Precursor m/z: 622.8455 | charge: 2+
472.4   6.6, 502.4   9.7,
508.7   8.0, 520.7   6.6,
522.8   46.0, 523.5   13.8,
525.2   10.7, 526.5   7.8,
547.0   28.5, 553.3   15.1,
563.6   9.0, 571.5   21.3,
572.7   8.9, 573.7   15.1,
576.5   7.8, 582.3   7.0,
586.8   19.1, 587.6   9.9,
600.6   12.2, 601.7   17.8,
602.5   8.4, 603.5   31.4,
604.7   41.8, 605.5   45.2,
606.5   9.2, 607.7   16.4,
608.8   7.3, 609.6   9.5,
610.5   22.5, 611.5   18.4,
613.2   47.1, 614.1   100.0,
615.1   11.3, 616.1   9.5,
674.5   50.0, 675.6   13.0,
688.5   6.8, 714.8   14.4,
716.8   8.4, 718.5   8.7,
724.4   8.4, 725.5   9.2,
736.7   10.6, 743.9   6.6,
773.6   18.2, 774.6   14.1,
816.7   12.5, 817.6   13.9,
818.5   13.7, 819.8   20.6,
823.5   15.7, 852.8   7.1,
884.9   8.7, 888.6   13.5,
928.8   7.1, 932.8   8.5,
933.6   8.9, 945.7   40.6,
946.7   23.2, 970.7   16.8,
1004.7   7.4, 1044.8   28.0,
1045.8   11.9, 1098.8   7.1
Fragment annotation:
m/z 502.4: y5
m/z 603.5: y6 +T
m/z 674.5: y7 +A
m/z 773.6: y8 +V
m/z 888.6: y9 +D
m/z 945.7: y10 +G
m/z 1044.8: y11 +V
m/z 522.8: y11^2
m/z 573.7: y12^2 +T
m/z 472.4: b5
m/z 571.5: b6 +V
m/z 1098.8: b12
m/z 725.5: b8-H2O
m/z 614.1: precursor-H2O^2
m/z 572.7: b6 13C
m/z 675.6: y7 13C
m/z 946.7: y10 13C
m/z 1045.8: y11 13C
Match: VTVGDVATNAGLK [firm]
Modifications: none
Chemical formula: C53H93N15O19
Mass error: -0.6 ppm
Intensity explained: 42%
Residues the ladder does not order: N9-L12

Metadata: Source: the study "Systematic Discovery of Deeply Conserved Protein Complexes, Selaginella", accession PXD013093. Derived from Selaginella moellendorffii. Experimental condition: run type: fraction series; material: green tissue; extract: native protein extract, size exclusion chromatography; fraction: SEC fraction 12. The protease here was trypsin. MS used: Orbitrap Fusion Lumos. MS2 resolution: low (0.5 m/z tolerance).